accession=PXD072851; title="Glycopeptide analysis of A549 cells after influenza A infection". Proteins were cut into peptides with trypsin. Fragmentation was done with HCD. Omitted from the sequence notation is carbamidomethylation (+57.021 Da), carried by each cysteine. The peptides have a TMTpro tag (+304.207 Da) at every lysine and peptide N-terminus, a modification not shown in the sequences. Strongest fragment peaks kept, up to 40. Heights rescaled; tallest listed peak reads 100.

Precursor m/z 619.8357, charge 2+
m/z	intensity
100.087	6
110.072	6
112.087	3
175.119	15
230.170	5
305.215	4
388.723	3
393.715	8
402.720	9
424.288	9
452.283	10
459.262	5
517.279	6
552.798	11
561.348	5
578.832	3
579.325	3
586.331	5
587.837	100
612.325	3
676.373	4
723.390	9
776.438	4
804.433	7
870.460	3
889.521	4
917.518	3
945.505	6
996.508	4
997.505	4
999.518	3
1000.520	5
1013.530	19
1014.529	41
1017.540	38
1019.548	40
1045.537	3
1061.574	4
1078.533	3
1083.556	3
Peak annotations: {"y1": 175.119, "b1": 452.283, "b3": 676.373, "b4": 804.433, "b4^2": 402.720, "b5": 917.518, "b5^2": 459.262, "y5-CH4SO": 586.331, "y6-CH4SO": 723.390, "b4-H2O^2": 393.715, "a1": 424.288, "a2": 561.348, "a4": 776.438, "a5": 889.521, "precursor-CH4SO^2": 587.837, "immonium H": 110.072, "immonium R-NH3": 112.087, "cleaved tag": 305.215}
Hits: {"FHSQLM(ox)R": "98%"}
PTMs: oxidation on M6 | Calculated mass: 1237.6562 Da | Precursor error: +0.5 ppm | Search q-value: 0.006 | Protein match: Signal recognition particle 9 kDa protein (SRP9, P49458) | Residues: 65-71 | Measured neutral mass: 1237.657 Da